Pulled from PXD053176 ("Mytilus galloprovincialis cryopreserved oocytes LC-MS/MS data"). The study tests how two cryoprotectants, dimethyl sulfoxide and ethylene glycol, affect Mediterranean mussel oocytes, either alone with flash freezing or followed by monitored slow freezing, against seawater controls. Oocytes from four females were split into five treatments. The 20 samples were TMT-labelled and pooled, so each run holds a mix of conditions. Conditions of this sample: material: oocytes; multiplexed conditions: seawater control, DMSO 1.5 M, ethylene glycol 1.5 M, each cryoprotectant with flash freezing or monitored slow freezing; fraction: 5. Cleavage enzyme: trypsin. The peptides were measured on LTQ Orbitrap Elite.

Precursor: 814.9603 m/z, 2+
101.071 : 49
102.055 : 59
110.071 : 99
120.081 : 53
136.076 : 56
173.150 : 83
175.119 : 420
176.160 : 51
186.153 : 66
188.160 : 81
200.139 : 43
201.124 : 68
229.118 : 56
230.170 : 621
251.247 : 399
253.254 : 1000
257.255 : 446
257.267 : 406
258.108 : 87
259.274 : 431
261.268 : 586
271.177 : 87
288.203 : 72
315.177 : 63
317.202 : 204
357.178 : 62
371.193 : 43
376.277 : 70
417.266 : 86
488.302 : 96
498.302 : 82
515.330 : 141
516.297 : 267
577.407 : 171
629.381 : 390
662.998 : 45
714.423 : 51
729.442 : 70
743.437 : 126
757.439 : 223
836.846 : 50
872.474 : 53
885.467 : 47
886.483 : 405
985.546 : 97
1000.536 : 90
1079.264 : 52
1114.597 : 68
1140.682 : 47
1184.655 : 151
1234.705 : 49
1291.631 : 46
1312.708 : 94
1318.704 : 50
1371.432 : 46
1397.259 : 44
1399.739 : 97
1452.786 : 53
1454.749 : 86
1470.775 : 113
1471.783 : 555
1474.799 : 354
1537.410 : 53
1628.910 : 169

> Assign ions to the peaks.
175.119 → y1 +R
288.203 → y2 +L
515.330 → y4 +NL
743.437 → y6 +VE
872.474 → y7 +E
1000.536 → y8 +Q
1184.655 → y10 +AL
1312.708 → y11 +Q
317.202 → b1 +(tmt)-S
516.297 → b3 +QA
629.381 → b4 +L
757.439 → b5 +Q
886.483 → b6 +E
985.546 → b7 +V
1114.597 → b8 +E
271.177 → y2-17
498.302 → y4-17
417.266 → a2
488.302 → a3
729.442 → a5
1628.910 → precursor
357.178 → internal-QEV
371.193 → internal-LQE
101.071 → imm. Q
102.055 → imm. E
230.170 → cleaved tag

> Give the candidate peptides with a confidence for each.
(tmt)-SQALQEVENLLR
Confidence in the match: 0.99

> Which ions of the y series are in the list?
y1, y2, y4, y6, y7, y8, y10 and y11.

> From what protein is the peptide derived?
Serine/threonine-protein kinase 31 (MGAL_10B047046, A0A8B6G0S5), residues 521 to 532.

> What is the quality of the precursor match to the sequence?
Theoretical m/z 814.9621; mass error -2.2 ppm.

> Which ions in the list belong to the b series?
b1, b3, b4, b5, b6, b7 and b8.